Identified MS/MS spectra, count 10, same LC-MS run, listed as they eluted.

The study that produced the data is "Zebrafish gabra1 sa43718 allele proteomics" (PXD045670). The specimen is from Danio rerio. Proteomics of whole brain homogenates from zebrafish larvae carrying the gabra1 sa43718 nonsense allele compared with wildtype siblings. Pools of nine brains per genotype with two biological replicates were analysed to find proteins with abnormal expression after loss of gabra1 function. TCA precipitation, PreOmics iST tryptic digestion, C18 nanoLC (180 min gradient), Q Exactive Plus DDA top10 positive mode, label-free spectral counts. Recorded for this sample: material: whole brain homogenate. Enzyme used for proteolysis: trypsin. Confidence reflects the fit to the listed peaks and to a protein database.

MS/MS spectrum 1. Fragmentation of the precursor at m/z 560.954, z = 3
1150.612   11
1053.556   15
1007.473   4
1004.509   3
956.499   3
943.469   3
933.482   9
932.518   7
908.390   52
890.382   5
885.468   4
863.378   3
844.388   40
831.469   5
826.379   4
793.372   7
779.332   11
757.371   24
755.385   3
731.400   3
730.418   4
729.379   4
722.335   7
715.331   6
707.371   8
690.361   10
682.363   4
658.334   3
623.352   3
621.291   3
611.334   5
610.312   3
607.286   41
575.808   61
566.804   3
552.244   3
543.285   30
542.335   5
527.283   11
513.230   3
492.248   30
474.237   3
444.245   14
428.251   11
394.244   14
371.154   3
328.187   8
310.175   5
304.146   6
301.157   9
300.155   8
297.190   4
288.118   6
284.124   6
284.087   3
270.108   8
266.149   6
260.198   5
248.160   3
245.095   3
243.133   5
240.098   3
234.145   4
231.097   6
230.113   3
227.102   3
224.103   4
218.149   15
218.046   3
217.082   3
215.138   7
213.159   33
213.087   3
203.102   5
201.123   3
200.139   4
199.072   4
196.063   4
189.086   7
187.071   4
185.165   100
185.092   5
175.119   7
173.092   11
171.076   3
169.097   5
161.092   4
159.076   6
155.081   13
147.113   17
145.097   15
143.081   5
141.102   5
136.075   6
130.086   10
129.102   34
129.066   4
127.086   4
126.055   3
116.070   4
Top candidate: ATESAAPPAKPSEPEAK, confident
Intensity explained: 35%
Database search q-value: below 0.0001
Taxon: Danio rerio
Order not shown by the fragments: A1-T2, S4-A6, P11-E13, P14-E15
Fragment assignments: 129.10 is y1-H2O, 130.09 is y1-NH3, 145.10 is a2, 147.11 is y1, 155.08 is b2-H2O, 173.09 is b2, 200.14 is y2-H2O, 201.12 is y2-NH3, 218.15 is y2, 230.11 is internal-SAA, 266.15 is internal-APP, 270.11 is internal-ESA-H2O, 284.12 is b3-H2O, 288.12 is internal-ESA, 297.19 is internal-PAK, 371.15 is b4-H2O, 394.24 is internal-PPAK, 444.25 is y4, 513.23 is b6-H2O, 527.28 is y10++, 566.80 is y11-H2O++, 575.81 is y11++, 690.36 is y14++, 757.37 is y7, 885.47 is y8, 956.50 is y9, 1004.51 is b11-NH3, 1053.56 is y10, 1150.61 is y11

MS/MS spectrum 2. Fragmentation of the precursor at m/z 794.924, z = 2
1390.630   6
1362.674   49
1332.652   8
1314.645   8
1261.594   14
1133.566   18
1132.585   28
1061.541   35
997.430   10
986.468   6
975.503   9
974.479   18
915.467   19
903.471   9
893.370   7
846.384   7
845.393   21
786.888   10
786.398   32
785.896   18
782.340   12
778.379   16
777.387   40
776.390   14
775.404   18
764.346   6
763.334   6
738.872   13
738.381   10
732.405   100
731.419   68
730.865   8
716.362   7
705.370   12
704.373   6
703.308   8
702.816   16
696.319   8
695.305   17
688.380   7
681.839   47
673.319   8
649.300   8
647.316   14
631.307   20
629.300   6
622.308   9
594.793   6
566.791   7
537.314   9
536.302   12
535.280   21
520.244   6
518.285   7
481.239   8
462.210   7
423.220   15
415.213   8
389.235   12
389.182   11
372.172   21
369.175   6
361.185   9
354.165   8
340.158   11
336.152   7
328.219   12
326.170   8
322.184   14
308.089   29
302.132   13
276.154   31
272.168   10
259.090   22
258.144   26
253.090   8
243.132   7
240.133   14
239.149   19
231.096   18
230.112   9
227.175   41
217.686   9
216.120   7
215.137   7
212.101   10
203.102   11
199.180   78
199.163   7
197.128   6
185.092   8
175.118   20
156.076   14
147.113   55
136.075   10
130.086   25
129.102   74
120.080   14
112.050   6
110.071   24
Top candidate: IITEASAQKEELEK, confident
Intensity explained: 43%
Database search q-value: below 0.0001
Taxon: Danio rerio
Order not shown by the fragments: S6-A7
Fragment assignments: 129.10 is y1-H2O, 130.09 is y1-NH3, 147.11 is y1, 199.18 is a2, 212.10 is internal-ASA-H2O, 227.18 is b2, 230.11 is internal-ASA, 258.14 is y2-H2O, 276.15 is y2, 302.13 is internal-TEA, 328.22 is b3, 354.17 is internal-EEL-H2O, 372.17 is internal-EEL, 389.24 is y3, 415.21 is internal-ITEA, 518.29 is y4, 566.79 is y10++, 622.31 is y11-H2O++, 629.30 is y5-H2O, 631.31 is y11++, 647.32 is y5, 673.32 is y12-NH3++, 681.84 is y12++, 738.38 is y13++, 775.40 is y6, 786.40 is precursor-NH3++, 903.47 is y7, 1061.54 is y9, 1132.59 is y10, 1362.67 is y12

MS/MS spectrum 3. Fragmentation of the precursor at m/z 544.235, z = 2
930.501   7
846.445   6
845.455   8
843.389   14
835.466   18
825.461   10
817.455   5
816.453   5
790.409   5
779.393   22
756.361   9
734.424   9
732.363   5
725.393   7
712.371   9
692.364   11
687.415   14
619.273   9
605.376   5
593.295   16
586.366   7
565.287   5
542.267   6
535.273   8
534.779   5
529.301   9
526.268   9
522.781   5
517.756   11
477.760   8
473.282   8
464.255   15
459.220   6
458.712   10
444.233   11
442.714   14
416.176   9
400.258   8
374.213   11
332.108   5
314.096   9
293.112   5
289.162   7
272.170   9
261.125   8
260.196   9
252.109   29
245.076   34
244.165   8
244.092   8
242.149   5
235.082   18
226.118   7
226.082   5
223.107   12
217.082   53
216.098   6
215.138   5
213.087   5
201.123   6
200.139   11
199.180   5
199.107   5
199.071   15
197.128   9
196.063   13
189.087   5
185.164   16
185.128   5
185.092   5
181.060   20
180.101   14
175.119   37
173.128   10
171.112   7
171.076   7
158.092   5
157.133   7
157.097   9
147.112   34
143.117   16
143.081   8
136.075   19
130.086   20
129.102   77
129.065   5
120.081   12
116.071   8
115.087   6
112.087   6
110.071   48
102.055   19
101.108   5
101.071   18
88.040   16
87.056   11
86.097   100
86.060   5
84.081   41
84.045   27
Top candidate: DESYEGM(ox)LK, confident
Intensity explained: 43%
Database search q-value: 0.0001
Order not shown by the fragments: D1-E2, G6-M7
Fragment assignments: 84.05 is immonium E-H2O, 84.08 is immonium K-NH3, 86.10 is immonium L/I, 88.04 is a1, 101.11 is immonium K, 102.06 is immonium E, 129.10 is y1-H2O, 130.09 is y1-NH3, 136.08 is immonium Y, 147.11 is y1, 217.08 is a2, 245.08 is b2, 260.20 is y2, 314.10 is b3-H2O, 332.11 is b3, 400.26 is y4-CH4SO, 464.26 is y4, 529.30 is y5-CH4SO, 593.30 is y5, 692.36 is y6-CH4SO, 756.36 is y6, 779.39 is y7-CH4SO, 843.39 is y7

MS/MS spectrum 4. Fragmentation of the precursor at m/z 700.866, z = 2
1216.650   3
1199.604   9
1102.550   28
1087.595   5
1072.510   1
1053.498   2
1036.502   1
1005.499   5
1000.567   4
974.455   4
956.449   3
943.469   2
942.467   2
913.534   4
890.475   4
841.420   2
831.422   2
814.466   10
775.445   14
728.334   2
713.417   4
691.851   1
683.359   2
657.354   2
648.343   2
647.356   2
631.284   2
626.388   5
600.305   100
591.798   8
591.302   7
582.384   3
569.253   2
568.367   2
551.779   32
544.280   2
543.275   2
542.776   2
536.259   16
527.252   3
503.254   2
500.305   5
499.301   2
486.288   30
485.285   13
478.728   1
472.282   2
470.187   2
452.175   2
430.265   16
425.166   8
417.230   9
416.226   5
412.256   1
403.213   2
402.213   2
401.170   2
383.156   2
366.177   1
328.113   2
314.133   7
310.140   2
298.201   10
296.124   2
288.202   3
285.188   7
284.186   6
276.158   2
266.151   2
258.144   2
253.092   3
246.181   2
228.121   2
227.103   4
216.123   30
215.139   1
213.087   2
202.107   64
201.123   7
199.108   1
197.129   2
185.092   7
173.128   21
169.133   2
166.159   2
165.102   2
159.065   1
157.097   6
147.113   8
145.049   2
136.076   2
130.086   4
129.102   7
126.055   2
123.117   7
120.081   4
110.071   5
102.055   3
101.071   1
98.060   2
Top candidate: SPESSVTSPVPSVK, confident
Intensity explained: 33%
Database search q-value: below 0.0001
Taxon: Danio rerio
Order not shown by the fragments: P9-V10, P11-S12
Fragment assignments: 102.06 is immonium E, 129.10 is y1-H2O, 130.09 is y1-NH3, 147.11 is y1, 157.10 is a2, 185.09 is b2, 246.18 is y2, 296.12 is b3-H2O, 314.13 is b3, 383.16 is b4-H2O, 401.17 is b4, 412.26 is y4-H2O, 430.27 is y4, 470.19 is b5-H2O, 569.25 is b6-H2O, 600.31 is y12-NH3++, 626.39 is y6, 648.34 is y13-H2O++, 657.35 is y13++, 713.42 is y7, 814.47 is y8, 913.53 is y9, 1000.57 is y10, 1087.60 is y11, 1199.60 is y12-NH3, 1216.65 is y12

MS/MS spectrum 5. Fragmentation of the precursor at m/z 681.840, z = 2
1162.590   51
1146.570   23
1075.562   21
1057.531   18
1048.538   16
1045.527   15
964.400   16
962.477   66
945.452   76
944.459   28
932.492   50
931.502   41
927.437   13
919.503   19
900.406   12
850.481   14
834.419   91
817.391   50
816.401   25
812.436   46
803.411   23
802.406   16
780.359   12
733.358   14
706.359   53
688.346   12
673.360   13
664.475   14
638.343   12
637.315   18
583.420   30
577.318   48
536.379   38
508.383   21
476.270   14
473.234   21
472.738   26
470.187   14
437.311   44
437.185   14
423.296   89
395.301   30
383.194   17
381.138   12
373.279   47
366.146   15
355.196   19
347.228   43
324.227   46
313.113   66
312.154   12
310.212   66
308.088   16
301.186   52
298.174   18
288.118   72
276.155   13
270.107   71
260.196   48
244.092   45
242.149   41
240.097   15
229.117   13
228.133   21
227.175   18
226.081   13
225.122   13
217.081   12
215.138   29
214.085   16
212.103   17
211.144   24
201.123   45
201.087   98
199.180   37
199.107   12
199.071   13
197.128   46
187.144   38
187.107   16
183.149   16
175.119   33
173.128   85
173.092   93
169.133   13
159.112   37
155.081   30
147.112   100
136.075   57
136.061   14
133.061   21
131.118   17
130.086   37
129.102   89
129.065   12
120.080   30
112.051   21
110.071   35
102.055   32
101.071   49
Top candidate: AESLQQETESLK, confident
Intensity explained: 40%
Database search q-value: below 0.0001
Taxon: Danio rerio
Order not shown by the fragments: A1-E2
Fragment assignments: 101.07 is immonium Q, 102.06 is immonium E, 129.10 is y1-H2O, 130.09 is y1-NH3, 147.11 is y1, 173.09 is a2, 201.09 is b2, 260.20 is y2, 270.11 is b3-H2O, 288.12 is b3, 347.23 is y3, 383.19 is b4-H2O, 472.74 is y8-H2O++, 476.27 is y4, 577.32 is y5, 637.32 is y11-H2O++, 688.35 is y6-H2O, 706.36 is y6, 816.40 is y7-H2O, 817.39 is y7-NH3, 834.42 is y7, 944.46 is y8-H2O, 945.45 is y8-NH3, 962.48 is y8, 1075.56 is y9, 1162.59 is y10

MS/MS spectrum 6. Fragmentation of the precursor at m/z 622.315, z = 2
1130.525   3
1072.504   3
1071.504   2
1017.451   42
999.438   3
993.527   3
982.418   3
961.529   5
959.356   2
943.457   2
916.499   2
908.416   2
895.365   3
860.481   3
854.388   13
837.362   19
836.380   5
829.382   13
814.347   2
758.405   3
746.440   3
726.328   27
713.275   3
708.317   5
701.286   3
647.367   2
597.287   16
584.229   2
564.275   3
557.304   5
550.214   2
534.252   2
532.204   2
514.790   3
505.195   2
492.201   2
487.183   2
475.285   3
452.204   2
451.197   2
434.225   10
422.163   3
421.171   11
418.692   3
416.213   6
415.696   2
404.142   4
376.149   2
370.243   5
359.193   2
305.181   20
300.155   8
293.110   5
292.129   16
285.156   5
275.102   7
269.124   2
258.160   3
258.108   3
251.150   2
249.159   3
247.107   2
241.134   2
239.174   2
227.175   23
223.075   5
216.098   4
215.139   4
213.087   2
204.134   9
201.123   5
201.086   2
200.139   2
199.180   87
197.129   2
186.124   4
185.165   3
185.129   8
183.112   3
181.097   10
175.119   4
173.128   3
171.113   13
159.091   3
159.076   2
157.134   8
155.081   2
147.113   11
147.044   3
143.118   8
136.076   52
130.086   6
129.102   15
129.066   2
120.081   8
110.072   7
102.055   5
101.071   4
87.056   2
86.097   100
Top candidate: LIYQEYETGK, confident
Intensity explained: 67%
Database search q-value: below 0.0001
Order not shown by the fragments: none
Fragment assignments: 86.10 is immonium L/I, 101.07 is immonium Q, 102.06 is immonium E, 129.10 is y1-H2O, 130.09 is y1-NH3, 136.08 is immonium Y, 147.11 is y1, 159.08 is internal-TG, 186.12 is y2-H2O, 199.18 is a2, 204.13 is y2, 227.18 is b2, 258.11 is internal-QE, 292.13 is internal-YQ, 305.18 is y3, 416.21 is y4-H2O, 418.69 is y7-H2O++, 421.17 is internal-YQE, 434.23 is y4, 534.25 is internal-IYQE, 550.21 is internal-QEYE, 597.29 is y5, 708.32 is y6-H2O, 726.33 is y6, 836.38 is y7-H2O, 837.36 is y7-NH3, 854.39 is y7, 999.44 is y8-H2O, 1017.45 is y8, 1130.53 is y9
Likely co-fragmented peptide: ALVTNGTLVQTK, 2+, precursor 622.87. Ions: 185.13 is b2, 475.29 is y4, 746.44 is y7, 860.48 is y8, 961.53 is y9

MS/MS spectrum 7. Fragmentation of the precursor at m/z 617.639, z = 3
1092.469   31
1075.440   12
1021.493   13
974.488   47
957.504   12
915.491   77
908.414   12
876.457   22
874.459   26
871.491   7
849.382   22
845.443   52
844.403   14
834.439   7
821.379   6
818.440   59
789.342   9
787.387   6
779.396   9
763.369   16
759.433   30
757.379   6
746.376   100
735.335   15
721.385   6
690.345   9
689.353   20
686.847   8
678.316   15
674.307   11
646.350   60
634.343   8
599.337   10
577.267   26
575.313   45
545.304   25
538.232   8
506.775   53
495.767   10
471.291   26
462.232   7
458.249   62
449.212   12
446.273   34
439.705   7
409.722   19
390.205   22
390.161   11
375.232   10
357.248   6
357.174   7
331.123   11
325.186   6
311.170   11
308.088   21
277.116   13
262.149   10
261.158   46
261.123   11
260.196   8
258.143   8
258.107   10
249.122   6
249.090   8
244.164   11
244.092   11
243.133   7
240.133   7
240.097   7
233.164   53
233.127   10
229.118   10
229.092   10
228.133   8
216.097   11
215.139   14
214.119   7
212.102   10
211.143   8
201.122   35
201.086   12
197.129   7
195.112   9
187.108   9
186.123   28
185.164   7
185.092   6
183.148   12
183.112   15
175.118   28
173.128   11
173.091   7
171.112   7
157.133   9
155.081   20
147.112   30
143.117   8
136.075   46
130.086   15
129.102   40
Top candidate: RYEQTGNQDLAEALSR, confident
Intensity explained: 23%
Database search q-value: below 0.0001
Taxon: Danio rerio
Order not shown by the fragments: R1-E3
Fragment assignments: 136.08 is immonium Y, 175.12 is y1, 262.15 is y2, 357.17 is internal-QDL, 375.23 is y3, 446.27 is y4, 449.21 is b3, 575.31 is y5, 577.27 is b4, 646.35 is y6, 678.32 is b5, 735.34 is b6, 759.43 is y7, 849.38 is b7, 874.46 is y8, 1075.44 is b9-NH3, 1092.47 is b9

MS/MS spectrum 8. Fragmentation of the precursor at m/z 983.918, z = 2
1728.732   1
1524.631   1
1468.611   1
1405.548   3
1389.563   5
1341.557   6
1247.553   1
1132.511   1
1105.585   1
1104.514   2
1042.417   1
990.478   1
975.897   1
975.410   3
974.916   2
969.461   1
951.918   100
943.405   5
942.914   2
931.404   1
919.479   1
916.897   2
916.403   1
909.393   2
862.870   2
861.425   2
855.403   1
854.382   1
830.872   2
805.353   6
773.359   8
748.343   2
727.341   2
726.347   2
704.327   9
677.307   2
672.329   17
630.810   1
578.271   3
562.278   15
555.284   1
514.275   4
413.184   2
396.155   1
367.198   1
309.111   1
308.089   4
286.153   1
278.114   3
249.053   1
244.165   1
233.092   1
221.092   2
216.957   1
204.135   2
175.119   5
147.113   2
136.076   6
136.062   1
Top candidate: (ac)-AEDSDM(ox)RNELADMQQR, confident
Intensity explained: 72%
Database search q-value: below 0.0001
Taxon: Danio rerio
Order not shown by the fragments: A1-E2, S4-D5, M13-Q15
Fragment assignments: 175.12 is y1, 286.15 is y2-NH3, 562.28 is y4, 630.81 is y10++, 672.33 is y11-CH4SO++, 677.31 is y5, 704.33 is y11++, 748.34 is y6, 773.36 is y13-CH4SO++, 805.35 is y13++, 830.87 is y14-CH4SO++, 861.43 is y7, 862.87 is y14++, 951.92 is precursor-CH4SO++, 974.92 is precursor-H2O++, 975.41 is precursor-NH3++, 990.48 is y8, 1104.51 is y9, 1341.56 is b12-CH4SO, 1405.55 is b12

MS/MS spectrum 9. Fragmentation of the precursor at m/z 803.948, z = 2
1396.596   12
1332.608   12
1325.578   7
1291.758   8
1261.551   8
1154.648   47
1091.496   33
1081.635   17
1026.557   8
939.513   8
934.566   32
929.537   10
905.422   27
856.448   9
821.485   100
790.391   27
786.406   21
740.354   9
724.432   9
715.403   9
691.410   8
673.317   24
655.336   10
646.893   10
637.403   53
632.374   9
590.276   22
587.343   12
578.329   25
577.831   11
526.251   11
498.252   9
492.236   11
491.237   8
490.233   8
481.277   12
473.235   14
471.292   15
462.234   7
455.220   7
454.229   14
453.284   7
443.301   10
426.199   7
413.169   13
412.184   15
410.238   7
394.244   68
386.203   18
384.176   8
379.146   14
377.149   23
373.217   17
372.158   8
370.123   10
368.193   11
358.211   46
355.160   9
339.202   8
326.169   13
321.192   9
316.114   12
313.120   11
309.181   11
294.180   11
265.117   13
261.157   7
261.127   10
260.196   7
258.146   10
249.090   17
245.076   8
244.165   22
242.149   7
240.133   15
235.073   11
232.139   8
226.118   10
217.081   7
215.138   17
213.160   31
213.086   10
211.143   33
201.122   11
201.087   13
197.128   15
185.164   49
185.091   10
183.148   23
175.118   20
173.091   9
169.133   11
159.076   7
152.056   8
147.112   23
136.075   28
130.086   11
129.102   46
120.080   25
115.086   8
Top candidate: AEDPLFLPSPPAKPK, confident
Intensity explained: 39%
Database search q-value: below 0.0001
Taxon: Danio rerio
Order not shown by the fragments: A1-E2, A12-K13
Fragment assignments: 120.08 is immonium F, 129.10 is y1-H2O, 130.09 is y1-NH3, 147.11 is y1, 173.09 is a2, 201.09 is b2, 244.17 is y2, 316.11 is b3, 326.17 is internal-DPL, 358.21 is internal-PLF, 394.24 is internal-PPAK, 413.17 is b4, 443.30 is y4, 473.24 is internal-DPLF, 498.25 is a5, 526.25 is b5, 578.33 is internal-PSPPAK, 637.40 is y6, 673.32 is b6, 724.43 is y7, 786.41 is b7, 821.49 is y8, 934.57 is y9, 1081.64 is y10, 1291.76 is y12
Likely co-fragmented peptide: IVASM(ox)WDSLGEEQK, 2+, precursor 804.88. Ions: 213.16 is b2, 590.28 is y5, 790.39 is y7, 905.42 is y8, 1091.50 is y9, 1396.60 is y12

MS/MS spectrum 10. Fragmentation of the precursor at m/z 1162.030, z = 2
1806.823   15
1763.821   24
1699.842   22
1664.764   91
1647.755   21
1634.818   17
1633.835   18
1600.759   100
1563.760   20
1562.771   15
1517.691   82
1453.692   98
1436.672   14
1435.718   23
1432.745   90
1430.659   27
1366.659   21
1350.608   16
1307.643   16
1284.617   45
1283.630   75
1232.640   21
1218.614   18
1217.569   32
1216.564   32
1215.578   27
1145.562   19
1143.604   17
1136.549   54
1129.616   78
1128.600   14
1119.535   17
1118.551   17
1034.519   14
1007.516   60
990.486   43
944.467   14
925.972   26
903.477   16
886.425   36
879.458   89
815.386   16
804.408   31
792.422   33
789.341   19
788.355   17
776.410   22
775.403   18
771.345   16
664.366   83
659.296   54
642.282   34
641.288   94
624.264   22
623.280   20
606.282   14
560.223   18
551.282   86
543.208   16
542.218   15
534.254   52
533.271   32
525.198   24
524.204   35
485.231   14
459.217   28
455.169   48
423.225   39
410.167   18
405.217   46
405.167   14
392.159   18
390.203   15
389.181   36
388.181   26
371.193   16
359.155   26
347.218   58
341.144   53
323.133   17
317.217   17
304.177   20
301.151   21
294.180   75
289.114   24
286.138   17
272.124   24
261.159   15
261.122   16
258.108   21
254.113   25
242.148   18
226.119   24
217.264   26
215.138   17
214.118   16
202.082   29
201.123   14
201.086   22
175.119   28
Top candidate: EAASSNVFSM(ox)FEQSQIQEFK, confident
Intensity explained: 57%
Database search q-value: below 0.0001
Taxon: Danio rerio
Order not shown by the fragments: E1-A2, S5-N6, F19-K20
Fragment assignments: 201.09 is b2, 202.08 is internal-SN, 214.12 is internal-NV, 242.15 is internal-QI, 254.11 is b3-H2O, 258.11 is internal-EQ, 272.12 is b3, 289.11 is internal-SSN, 294.18 is y2, 301.15 is internal-SNV, 341.14 is b4-H2O, 359.16 is b4, 371.19 is internal-IQE, 388.18 is internal-SSNV, 405.22 is y3-H2O, 423.23 is y3, 533.27 is y4-H2O, 534.25 is y4-NH3, 542.22 is b6-H2O, 543.21 is b6-NH3, 551.28 is y4, 560.22 is b6, 641.29 is b7-H2O, 659.30 is b7, 664.37 is y5, 775.40 is y6-NH3, 788.36 is b8-H2O, 789.34 is b8-NH3, 792.42 is y6, 879.46 is y7, 990.49 is y8-NH3, 1007.52 is y8, 1118.55 is y9-H2O, 1119.54 is y9-NH3, 1136.55 is y9, 1283.63 is y10, 1366.66 is y11-CH4SO, 1430.66 is y11, 1453.69 is y12-CH4SO, 1517.69 is y12, 1600.76 is y13-CH4SO, 1647.76 is y13-NH3, 1664.76 is y13, 1763.82 is y14